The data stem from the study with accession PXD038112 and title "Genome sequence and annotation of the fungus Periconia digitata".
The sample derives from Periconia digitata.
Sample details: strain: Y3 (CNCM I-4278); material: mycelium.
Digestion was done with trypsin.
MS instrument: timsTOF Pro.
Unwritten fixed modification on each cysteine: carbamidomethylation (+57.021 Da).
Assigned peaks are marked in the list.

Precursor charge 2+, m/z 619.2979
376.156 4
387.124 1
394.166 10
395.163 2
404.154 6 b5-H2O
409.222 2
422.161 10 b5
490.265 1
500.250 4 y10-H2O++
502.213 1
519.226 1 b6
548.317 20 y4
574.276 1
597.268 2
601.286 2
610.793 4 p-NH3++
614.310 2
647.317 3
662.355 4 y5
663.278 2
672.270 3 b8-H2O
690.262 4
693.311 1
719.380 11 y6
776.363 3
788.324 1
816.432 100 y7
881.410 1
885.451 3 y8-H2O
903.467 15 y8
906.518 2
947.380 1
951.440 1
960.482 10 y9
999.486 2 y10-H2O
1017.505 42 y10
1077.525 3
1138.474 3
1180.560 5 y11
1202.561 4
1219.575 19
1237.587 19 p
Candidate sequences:
1. GYGGSPGNPYLR [confident]
Modifications: none
Calculated mass: 1236.5887 Da
Intensity explained: 78%
Bonds covered: 8 of 11
From protein: GH16 domain-containing protein (PDIGIT_LOCUS1135, A0A9W4U4Q9)
Protein positions: 32-43
Observed mass: 1236.581 Da
Residues the ladder does not order: P9-R12